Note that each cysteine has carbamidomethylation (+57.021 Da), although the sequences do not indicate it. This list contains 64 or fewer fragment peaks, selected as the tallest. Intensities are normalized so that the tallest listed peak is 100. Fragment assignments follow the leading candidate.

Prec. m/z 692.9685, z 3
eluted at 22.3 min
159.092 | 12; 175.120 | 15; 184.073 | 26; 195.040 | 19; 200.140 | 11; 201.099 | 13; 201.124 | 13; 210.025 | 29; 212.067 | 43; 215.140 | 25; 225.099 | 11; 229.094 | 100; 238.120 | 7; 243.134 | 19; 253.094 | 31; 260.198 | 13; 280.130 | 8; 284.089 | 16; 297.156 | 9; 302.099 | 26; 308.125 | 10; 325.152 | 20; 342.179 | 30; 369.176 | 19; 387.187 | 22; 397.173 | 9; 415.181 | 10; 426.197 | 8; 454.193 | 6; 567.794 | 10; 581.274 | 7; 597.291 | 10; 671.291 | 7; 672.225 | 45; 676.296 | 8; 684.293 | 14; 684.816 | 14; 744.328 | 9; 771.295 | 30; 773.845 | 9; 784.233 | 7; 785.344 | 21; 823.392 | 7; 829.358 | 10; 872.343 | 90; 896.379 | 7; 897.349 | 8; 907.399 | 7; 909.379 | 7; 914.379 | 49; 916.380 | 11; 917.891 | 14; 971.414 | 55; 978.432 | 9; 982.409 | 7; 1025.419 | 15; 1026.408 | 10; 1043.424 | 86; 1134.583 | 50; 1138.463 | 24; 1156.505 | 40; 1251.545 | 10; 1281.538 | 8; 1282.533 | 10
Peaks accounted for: 175.120 y1; 581.274 y4; 744.328 y5; 907.399 y6; 978.432 y7; 1138.463 y8; 1251.545 y9; 773.845 y12(2+); 917.891 y14(2+); 982.409 y15(2+); 243.134 b2; 829.358 y13-17(2+); 909.379 y14-17(2+); 671.291 b6-18; 215.140 a2
Best hit: IECQGTHICAYYYNER
Estimated confidence: 90%
PTMs: only the fixed ones
Explained intensity: 14%
Bond coverage: 10 of 15
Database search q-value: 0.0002
Order not fixed by the main ion series: C3-Q4, G5-H7, Y13-E15

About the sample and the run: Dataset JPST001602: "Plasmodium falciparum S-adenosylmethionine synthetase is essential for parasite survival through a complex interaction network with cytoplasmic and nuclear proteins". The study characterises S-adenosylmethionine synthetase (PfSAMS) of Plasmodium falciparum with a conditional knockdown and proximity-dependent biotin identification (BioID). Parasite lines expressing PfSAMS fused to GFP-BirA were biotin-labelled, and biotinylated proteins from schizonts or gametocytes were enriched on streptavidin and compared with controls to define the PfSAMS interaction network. Sample conditions: organism: Plasmodium falciparum; strain: NF54; extract: streptavidin pull-down of biotinylated proteins; method: nanoLC-MS/MS Orbitrap Exploris 480 DDA positive mode. The peptides come from proteins digested with trypsin. Precursors were fragmented using HCD.